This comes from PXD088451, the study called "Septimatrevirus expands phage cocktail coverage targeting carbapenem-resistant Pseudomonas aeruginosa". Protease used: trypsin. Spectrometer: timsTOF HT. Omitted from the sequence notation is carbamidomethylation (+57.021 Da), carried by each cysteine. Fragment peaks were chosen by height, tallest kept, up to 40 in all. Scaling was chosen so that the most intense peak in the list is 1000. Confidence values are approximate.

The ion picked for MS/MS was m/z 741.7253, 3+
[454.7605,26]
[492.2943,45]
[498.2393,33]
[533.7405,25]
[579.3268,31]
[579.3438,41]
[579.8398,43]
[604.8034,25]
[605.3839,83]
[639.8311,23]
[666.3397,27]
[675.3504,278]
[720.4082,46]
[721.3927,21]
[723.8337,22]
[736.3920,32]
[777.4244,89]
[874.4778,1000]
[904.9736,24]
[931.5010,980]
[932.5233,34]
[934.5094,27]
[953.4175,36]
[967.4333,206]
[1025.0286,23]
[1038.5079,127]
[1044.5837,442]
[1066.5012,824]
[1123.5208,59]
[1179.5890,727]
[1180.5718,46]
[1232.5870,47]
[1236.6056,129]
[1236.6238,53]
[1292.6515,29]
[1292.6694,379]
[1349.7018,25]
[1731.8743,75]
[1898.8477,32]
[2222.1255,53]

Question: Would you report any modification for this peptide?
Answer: No modification to report.

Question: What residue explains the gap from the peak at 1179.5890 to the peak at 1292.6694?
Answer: The gap equals 113.0804 and corresponds to leucine or isoleucine (L/I), which has a residue mass of 113.0841.

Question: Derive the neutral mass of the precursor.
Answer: By the relation M = (m/z − 1.00728) × 3, M is 2222.154 Da.

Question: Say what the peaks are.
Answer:
492.2943 y4
605.3839 y5
720.4082 y6
777.4244 y7
874.4778 y8
931.5010 y9
1044.5837 y10
579.3438 y11 2+
904.9736 y17 2+
666.3397 b6
967.4333 b9
1066.5012 b10
1179.5890 b11
1292.6694 b12
1349.7018 b13
675.3504 b13 2+
1731.8743 b17
1025.0286 b20 2+
1038.5079 a10

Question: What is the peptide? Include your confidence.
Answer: IAVMHNADDVILGPGDLGFLR (prob. 0.99)

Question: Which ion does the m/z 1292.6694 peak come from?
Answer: m/z 1292.6694, ion b12, the first 12 residues (IAVMHNADDVIL), charge 1+.

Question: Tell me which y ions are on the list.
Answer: y4, y5, y6, y7, y8, y9, y10, y11 and y17.

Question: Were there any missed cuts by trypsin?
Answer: Missed cleavages: none.